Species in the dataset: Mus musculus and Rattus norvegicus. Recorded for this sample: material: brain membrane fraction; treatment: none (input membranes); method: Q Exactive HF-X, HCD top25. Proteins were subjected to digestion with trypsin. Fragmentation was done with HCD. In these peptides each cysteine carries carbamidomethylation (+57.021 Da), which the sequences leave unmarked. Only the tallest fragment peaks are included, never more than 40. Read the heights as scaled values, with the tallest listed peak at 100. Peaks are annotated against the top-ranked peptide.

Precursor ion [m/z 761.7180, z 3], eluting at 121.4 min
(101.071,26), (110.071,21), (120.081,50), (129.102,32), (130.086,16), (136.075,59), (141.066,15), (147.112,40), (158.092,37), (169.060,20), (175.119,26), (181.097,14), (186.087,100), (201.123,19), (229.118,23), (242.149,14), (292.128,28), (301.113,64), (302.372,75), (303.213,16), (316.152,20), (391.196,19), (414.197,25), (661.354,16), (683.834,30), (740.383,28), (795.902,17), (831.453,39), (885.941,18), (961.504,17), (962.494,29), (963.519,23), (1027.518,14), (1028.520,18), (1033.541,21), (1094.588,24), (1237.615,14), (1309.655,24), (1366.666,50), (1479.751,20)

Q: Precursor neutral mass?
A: The neutral mass is 2282.132 Da, from (m/z − 1.00728) × 3.

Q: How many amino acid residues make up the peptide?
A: 20 residues long.

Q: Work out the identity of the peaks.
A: 147.112 is y1, 303.213 is y2, 1027.518 is y8, 1309.655 is y11, 1366.666 is y12, 683.834 is y12^2+, 1479.751 is y13, 740.383 is y13^2+, 885.941 is y15^2+, 186.087 is b2, 301.113 is b3, 414.197 is b4, 129.102 is y1-18, 130.086 is y1-17, 795.902 is y14-17^2+, 169.060 is b2-17, 158.092 is a2, 201.123 is int. DI-28, 229.118 is int. DI, 242.149 is int. QL, 292.128 is int. YQ, 391.196 is int. VYQ, 101.071 is Imm-Q, 120.081 is Imm-F, 136.075 is Imm-Y, 1028.520 is y8 isotope

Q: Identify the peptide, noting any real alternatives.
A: NADIVYQLGPNASFFDLDRK
Estimated probability: 99%
Alternatives: n/a

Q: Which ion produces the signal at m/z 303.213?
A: The peak at m/z 303.213 is the ion y2, which here means the last 2 residues (RK), charge 1+.

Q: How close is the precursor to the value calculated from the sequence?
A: m/z calculated: 761.7183. Resulting error: -0.4 ppm.

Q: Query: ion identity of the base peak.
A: That's b2 at m/z 186.087, in other words the first 2 residues (NA), charge 1+.

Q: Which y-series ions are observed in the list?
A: y1, y2, y8, y11, y12, y13 and y15.